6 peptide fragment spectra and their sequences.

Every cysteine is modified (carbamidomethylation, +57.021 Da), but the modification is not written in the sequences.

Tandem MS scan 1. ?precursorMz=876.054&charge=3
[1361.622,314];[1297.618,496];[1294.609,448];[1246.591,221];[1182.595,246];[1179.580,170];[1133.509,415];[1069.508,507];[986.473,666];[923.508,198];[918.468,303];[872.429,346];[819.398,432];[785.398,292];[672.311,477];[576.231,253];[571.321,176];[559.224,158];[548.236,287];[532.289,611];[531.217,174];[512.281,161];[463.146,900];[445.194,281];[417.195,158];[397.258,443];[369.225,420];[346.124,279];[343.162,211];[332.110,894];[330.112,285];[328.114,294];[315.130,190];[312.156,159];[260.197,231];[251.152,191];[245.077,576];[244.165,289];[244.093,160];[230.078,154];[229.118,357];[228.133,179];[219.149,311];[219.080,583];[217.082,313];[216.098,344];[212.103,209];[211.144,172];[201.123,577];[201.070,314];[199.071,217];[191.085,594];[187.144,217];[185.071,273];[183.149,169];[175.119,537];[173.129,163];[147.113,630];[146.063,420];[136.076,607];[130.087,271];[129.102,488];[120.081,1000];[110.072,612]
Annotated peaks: y1 +K (147.11); y2 +I (260.20); y3 +H (397.26); y4 +D (512.28); y5 +C (672.31); y6 +L (785.40); y7 +S (872.43); y8 +N (986.47); y9 +M[Oxidation] (1133.51); y10 +I (1246.59); y11 +D (1361.62); b2 +MS (219.08); b4 +ED (463.15); b5 +I (576.23); y1-H2O (129.10); y1-NH3 (130.09); y9-CH4SO (1069.51); y10-CH4SO (1182.60); y11-CH4SO (1297.62); b2-H2O (201.07); b3-H2O (330.11); a2 (191.09); a5 (548.24); internal SED (332.11); internal LND (343.16); internal SEDI (445.19); immonium H (110.07)
Sequence: MSEDILNDM[Oxidation]SIDIM[Oxidation]NSLCDHIK
Confidence in the match: secure, 99%

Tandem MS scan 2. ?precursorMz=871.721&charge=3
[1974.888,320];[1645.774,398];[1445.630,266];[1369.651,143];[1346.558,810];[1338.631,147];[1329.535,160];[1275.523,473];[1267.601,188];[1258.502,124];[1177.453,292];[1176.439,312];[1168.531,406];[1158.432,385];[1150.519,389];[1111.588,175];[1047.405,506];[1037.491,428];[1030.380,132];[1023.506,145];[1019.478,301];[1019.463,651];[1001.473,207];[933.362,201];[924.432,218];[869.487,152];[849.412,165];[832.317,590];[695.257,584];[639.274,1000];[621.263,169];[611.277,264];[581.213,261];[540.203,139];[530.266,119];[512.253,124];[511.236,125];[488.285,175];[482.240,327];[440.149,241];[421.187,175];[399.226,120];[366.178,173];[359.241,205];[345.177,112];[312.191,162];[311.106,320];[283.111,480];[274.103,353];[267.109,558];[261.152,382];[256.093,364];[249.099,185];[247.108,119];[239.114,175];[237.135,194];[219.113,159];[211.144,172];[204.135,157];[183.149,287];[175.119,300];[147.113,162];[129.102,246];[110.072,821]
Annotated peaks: y1 +K (147.11); y2 +G (204.14); y3 +G (261.15); y4 +C (421.19); y5 +C (581.21); y6 +N (695.26); y7 +H (832.32); y8 +T (933.36); y9 +N (1047.41); y10 +E (1176.44); y11 +V (1275.52); y12 +A (1346.56); y13 +V (1445.63); y18 (1974.89); b3 +GTD (274.10); b6 +VHE (639.27); b8 +PI (849.41); b10 +TS (1037.49); b11 +M (1168.53); b12 +V (1267.60); b13 +A (1338.63); y1-H2O (129.10); y9-NH3 (1030.38); y10-H2O (1158.43); y11-NH3 (1258.50); y12-NH3 (1329.54); b3-H2O (256.09); b6-H2O (621.26); b10-H2O (1019.48); b11-H2O (1150.52); a6 (611.28); internal PI-CO (183.15); internal PI (211.14); internal VH (237.14); internal TH (239.11); internal HE-H2O (249.10); internal HE (267.11); internal PIT (312.19); internal VHE (366.18); internal PITS (399.23); internal PITSM (530.27); immonium H (110.07); y10 13C (1177.45)
Sequence: GTDVHEPITSMVAVENTHNCCGGK
Confidence in the match: secure, 99%

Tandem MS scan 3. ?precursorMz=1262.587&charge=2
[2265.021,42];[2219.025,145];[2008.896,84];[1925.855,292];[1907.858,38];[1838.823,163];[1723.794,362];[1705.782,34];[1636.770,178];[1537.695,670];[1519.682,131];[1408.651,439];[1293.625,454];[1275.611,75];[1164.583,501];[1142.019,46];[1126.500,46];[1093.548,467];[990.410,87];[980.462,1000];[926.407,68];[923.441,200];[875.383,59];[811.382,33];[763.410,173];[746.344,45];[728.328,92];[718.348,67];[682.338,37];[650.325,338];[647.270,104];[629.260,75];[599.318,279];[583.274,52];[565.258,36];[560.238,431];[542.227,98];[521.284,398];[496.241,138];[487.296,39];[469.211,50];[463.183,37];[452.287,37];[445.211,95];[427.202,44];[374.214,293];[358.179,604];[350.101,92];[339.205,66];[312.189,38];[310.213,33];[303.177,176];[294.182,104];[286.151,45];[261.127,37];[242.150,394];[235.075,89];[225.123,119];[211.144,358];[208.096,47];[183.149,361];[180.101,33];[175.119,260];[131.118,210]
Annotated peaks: y1 +R (175.12); y2 +Q (303.18); y3 +A (374.21); y4 +F (521.28); y5 +E (650.33); y6 +I (763.41); y7 +C (923.44); y8 +G (980.46); y9 +L (1093.55); y10 +A (1164.58); y11 +E (1293.63); y12 +D (1408.65); y13 +E (1537.70); y14 +V (1636.77); y15 +S (1723.79); y16 +D (1838.82); y17 +S (1925.86); y20^2+ +PLM[Oxidation] (1142.02); b2 +LQ (242.15); b3 +P (339.21); b4 +L (452.29); b5 +M[Oxidation] (599.32); y2-NH3 (286.15); y11-H2O (1275.61); y13-H2O (1519.68); y15-H2O (1705.78); y17-H2O (1907.86); y18-CH4SO (2008.90); y20-CH4SO (2219.03); y20-H2O (2265.02); b2-NH3 (225.12); internal PL-CO (183.15); internal PL (211.14); internal M[Oxidation]S (235.08); internal LM[Oxidation] (261.13); internal M[Oxidation]SD (350.10); internal PLM[Oxidation] (358.18); internal PLM[Oxidation]S (445.21); internal LM[Oxidation]SD (463.18); internal PLM[Oxidation]SD (560.24); internal PLM[Oxidation]SDS (647.27)
Sequence: LQPLM[Oxidation]SDSVEDEALGCIEFAQR
Confidence in the match: secure, 99%

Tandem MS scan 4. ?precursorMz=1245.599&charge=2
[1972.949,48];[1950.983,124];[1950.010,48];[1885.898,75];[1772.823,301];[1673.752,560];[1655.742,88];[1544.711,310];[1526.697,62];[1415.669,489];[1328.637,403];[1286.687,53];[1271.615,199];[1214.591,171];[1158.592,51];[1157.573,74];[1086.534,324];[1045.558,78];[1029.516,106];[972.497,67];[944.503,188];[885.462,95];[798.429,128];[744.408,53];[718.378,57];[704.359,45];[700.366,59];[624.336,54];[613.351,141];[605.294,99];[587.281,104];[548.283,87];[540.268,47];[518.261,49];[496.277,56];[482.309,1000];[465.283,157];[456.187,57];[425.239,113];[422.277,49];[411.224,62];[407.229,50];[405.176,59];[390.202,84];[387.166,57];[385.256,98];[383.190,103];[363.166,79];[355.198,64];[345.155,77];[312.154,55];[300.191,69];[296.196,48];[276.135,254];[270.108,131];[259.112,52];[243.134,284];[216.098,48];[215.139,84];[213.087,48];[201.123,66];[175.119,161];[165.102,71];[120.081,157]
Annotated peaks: y1 +R (175.12); y3 +PL (385.26); y4 +P (482.31); y5 +M (613.35); y7 +GQ (798.43); y8 +S (885.46); y9 +S (972.50); y10 +G (1029.52); y11 +G (1086.53); y12 +A (1157.57); y13 +G (1214.59); y14 +G (1271.62); y15 +G (1328.64); y16 +S (1415.67); y17 +E (1544.71); y18 +E (1673.75); y19 +V (1772.82); y20 +L (1885.90); y21 +S (1972.95); b2 +LE (243.13); b3 +F (390.20); b4 +Q (518.26); b5 +S (605.29); b6 +L (718.38); y4-NH3 (465.28); y17-H2O (1526.70); y18-H2O (1655.74); b5-H2O (587.28); b6-H2O (700.37); a2 (215.14); internal SL (201.12); internal QS (216.10); internal FQ (276.14); internal SLV (300.19); internal FQS-H2O (345.16); internal FQS (363.17); internal EFQ-H2O (387.17); internal EFQ (405.18); immonium F (120.08)
Sequence: LEFQSLVEESGGGAGGSSGQMPPLR
Confidence in the match: secure, 99%

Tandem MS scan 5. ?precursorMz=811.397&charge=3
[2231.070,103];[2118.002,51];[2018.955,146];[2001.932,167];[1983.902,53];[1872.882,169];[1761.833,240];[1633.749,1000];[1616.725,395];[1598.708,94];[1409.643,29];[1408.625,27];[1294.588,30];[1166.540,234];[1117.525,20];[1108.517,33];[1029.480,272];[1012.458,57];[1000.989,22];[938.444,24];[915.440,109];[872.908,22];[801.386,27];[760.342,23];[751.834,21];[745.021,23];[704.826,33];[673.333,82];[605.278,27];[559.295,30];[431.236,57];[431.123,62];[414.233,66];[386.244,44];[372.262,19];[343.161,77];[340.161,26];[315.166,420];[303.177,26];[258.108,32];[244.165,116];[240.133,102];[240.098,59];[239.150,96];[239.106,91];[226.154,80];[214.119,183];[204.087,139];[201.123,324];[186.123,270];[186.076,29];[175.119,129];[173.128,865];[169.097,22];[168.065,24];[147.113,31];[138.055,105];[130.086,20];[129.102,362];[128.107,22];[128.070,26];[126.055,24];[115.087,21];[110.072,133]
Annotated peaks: y1 +R (175.12); y2 +Q (303.18); y3 +Q (431.24); y4 +Q (559.30); y5 +N (673.33); y6 +Q (801.39); y7 +N (915.44); y8 +N (1029.48); y9 +H (1166.54); y10 +Q (1294.59); y11 +N (1408.63); y11^2+ (704.83); y13 +PQ (1633.75); y14 +K (1761.83); y16 +EQ (2018.96); y17 +V (2118.00); b2 +SI (201.12); b3 +N (315.17); b4 +V (414.23); b17 (2001.93); y8-NH3 (1012.46); y12-NH3^2+ (760.34); y13-NH3 (1616.73); y14-NH3^2+ (872.91); y15-NH3 (1872.88); y16-H2O^2+ (1000.99); b17-H2O (1983.90); a2 (173.13); internal NV-CO (186.12); internal NV (214.12); internal KP (226.15); internal EQ-H2O (240.10); internal EQ (258.11); internal PQN (340.16); internal NVE (343.16); internal PQNQH (605.28); immonium H (110.07)
Sequence: SINVEQKPQNQHNNQNQQQR
Confidence in the match: secure, 99%

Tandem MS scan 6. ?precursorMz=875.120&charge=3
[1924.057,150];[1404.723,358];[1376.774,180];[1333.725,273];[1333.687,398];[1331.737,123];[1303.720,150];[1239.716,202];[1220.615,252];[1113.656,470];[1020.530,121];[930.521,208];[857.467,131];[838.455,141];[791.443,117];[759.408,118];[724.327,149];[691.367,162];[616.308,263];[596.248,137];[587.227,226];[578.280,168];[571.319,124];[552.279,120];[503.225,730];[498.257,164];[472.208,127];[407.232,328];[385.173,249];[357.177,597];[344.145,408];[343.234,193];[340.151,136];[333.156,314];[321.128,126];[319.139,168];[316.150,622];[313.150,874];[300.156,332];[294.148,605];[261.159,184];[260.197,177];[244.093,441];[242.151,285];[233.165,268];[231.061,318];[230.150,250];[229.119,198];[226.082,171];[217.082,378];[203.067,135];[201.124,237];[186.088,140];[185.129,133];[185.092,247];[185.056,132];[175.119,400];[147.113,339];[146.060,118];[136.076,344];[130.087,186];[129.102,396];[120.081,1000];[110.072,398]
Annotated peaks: y1 +K (147.11); y2 +M[Oxidation] (294.15); y3 +I (407.23); y8 (1020.53); y11 +GIL (1303.72); y17 (1924.06); b2 +DD (231.06); b3 +I (344.15); b4 +Q (472.21); b5 +D (587.23); y1-H2O (129.10); y1-NH3 (130.09); y2-CH4SO (230.15); y3-CH4SO (343.23); y11-CH4SO (1239.72); y12-CH4SO (1376.77); a2 (203.07); a3 (316.15); internal AIG (242.15); internal DIA (300.16); internal DIQ (357.18); immonium H (110.07); immonium Y (136.08)
Sequence: DDIQDIAIGEIHGILHEYAIIM[Oxidation]K
Confidence in the match: probable, 90%

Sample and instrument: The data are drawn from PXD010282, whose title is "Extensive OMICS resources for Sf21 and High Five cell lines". The study covers Spodoptera frugiperda and Trichoplusia ni. The protease used was trypsin. Charge deconvolution was applied to those fragments whose charge was readable.